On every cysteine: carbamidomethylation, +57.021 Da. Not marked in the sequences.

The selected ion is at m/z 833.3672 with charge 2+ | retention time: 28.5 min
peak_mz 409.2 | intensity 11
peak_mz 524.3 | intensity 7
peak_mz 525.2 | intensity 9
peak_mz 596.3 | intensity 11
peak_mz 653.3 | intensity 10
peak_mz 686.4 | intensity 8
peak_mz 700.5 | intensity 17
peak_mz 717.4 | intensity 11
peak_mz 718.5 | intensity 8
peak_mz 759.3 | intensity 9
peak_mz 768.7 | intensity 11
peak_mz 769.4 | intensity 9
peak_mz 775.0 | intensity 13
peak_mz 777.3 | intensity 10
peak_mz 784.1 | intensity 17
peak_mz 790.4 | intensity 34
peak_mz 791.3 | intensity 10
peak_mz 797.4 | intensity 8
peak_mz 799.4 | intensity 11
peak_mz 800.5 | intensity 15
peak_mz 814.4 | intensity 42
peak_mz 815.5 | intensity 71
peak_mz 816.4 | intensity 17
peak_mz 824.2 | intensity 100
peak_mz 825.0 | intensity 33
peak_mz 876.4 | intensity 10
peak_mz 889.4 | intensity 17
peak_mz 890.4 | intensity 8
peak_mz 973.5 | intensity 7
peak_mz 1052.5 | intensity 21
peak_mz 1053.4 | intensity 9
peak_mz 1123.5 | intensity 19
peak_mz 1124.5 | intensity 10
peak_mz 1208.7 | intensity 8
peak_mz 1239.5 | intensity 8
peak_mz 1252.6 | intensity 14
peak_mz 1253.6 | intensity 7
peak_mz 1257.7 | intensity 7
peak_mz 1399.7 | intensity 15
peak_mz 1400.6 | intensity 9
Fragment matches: y(3) = 409.2, y(4) = 524.3, y(5) = 653.3, y(6) = 790.4, y(7) = 889.4, y(8) = 1052.5, y(9) = 1123.5, y(10) = 1252.6, y(11) = 1399.7, y(11)++ = 700.5, b(6) = 777.3, b(7) = 876.4, b(10) = 1257.7, b(4)-H2O = 525.2, b(5)-H2O = 596.3, b(6)-H2O = 759.3, b(10)-H2O = 1239.5, precursor-H2O++ = 824.2, y(6) 13C = 791.3, y(7) 13C = 890.4, y(8) 13C = 1053.4, y(10) 13C = 1253.6, y(11) 13C = 1400.6
Candidates: {"EHFEAYVHEDYAR": "99%"}
Modified residues: none; Elemental formula: C75H100N20O24; From protein: Ribosome assembly factor mrt4 (CHLRE_06g261700v5, A0A2K3DMS1); Residues: 115-127; Observed mass: 1664.720 Da

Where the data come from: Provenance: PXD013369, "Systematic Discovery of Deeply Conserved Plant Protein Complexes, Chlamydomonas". Material from Chlamydomonas reinhardtii was analysed. Experimental condition: run type: fraction series; material: whole cells; fraction: 50. For digestion, trypsin was used. Fragmented by CID. Fragment masses are of low resolution, good to about 0.5 m/z.